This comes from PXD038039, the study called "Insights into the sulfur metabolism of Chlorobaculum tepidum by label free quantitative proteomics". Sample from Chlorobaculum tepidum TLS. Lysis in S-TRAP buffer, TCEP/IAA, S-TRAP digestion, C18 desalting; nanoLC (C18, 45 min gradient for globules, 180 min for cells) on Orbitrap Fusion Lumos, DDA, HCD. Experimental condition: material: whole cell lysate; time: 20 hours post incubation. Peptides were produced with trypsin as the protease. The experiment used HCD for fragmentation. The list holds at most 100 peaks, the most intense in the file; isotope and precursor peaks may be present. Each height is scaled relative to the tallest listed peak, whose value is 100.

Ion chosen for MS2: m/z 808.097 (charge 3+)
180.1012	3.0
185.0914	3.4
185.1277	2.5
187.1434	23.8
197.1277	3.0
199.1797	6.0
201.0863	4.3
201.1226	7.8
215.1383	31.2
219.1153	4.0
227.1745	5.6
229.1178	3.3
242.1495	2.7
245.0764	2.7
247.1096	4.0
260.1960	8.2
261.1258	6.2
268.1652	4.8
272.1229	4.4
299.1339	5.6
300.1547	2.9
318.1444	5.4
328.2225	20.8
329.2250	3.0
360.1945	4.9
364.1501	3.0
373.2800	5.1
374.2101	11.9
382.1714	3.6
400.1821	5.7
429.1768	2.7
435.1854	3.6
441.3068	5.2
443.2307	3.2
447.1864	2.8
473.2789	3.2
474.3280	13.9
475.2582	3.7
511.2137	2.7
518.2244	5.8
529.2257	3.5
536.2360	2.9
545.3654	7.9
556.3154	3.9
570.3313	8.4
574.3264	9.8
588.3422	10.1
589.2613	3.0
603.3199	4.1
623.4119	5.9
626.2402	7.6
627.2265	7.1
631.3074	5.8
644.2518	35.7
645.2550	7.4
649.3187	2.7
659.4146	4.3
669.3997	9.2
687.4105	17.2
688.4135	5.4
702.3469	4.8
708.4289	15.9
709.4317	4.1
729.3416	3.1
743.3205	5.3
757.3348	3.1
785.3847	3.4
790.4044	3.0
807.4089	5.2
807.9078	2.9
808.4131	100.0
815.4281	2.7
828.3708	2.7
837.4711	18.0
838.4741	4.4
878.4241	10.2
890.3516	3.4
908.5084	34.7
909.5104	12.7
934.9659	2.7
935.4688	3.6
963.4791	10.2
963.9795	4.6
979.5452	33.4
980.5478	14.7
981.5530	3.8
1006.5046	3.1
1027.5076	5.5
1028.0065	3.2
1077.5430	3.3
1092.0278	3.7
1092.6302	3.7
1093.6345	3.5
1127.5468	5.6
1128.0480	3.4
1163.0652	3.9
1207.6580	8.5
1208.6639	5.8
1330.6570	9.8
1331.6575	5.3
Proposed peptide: TLLIM(+15.99)VPSNTEDIAAEYATLLK
ID confidence: almost certain
Elemental formula: C108H180N24O36S; Matched intensity: 63%; Backbone bonds with an ion: 15 of 21; From protein: GTPase Obg (obg, Q8KAF0); Position in protein: 240-261; Species: Chlorobaculum tepidum; Residues whose order the peaks leave open: T1-L2, P7-E11, L21-K22
Annotation: y_2 260.1960, y_3 373.2800, y_3 2+ 187.1434, y_4 474.3280, y_5 545.3654, y_6 708.4289, y_7 837.4711, y_8 908.5084, y_9 979.5452, y_10 1092.6302, y_11 1207.6580, b_2 215.1383, b_3 328.2225, b_4 441.3068, b_5 588.3422, b_6 687.4105, b_12 1330.6570, b_2-H2O 197.1277, b_5-H2O 570.3313, b_6-CH4SO 623.4119, b_6-H2O 669.3997, a_6 659.4146, internal PS 185.0914, internal IA 185.1277, internal LL-CO 199.1797, internal AE 201.0863, internal DI-CO 201.1226, internal M(+15.99)V-CO 219.1153, internal LL 227.1745, internal DI 229.1178, internal ED 245.0764, internal M(+15.99)V 247.1096, internal IM(+15.99) 261.1258, internal AAE 272.1229, internal PSN 299.1339, internal DIA 300.1547, internal IM(+15.99)V 360.1945, internal AEY 364.1501, internal LIM(+15.99) 374.2101, internal PSNT 400.1821, internal AAEY 435.1854, internal LIM(+15.99)V 473.2789, internal PSNTE 529.2257, internal PSNTED 644.2518, b_3 M+1 329.2250, internal PSNTED M+1 645.2550, b_6 M+1 688.4135, y_6 M+1 709.4317, y_7 M+1 838.4741, y_8 M+1 909.5104, y_9 M+1 980.5478, y_9 M+2 981.5530, y_10 M+1 1093.6345, y_11 M+1 1208.6639, b_12 M+1 1331.6575